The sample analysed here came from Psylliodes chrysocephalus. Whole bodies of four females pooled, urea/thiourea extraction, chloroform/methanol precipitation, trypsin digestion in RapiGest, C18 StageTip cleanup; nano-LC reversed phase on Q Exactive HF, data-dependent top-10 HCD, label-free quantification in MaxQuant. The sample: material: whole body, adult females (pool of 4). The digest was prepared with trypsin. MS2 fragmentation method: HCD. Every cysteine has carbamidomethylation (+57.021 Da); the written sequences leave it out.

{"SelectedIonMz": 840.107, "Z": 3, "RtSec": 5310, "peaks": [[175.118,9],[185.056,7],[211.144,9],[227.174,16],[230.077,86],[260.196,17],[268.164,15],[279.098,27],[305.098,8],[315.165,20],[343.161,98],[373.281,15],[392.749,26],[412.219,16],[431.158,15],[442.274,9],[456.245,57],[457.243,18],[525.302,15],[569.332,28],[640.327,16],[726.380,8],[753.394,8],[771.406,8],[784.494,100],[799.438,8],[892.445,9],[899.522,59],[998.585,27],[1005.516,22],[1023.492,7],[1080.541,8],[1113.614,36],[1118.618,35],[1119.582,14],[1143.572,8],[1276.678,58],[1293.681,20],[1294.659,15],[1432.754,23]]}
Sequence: DNILIMASEVGVYDVDPSQVILK (confidence 0.99)
Mods: none
Formula: C112H184N26O37S
Matched intensity: 73%
Backbone bonds with an ion: 13 of 22
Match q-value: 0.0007
Residues whose order the peaks leave open: D1-N2, M6-A7, S8-G11, P17-V20, L22-K23
Marked peaks: {"260.196": "y2", "373.281": "y3", "784.494": "y7", "392.749": "y7^2", "899.522": "y8", "998.585": "y9", "1113.614": "y10", "1276.678": "y11", "230.077": "b2", "343.161": "b3", "456.245": "b4", "569.332": "b5", "771.406": "b7", "1143.572": "b11", "753.394": "b7-H2O", "315.165": "a3", "227.174": "internal IL", "279.098": "internal YD", "412.219": "internal PSQV", "525.302": "internal PSQVI"}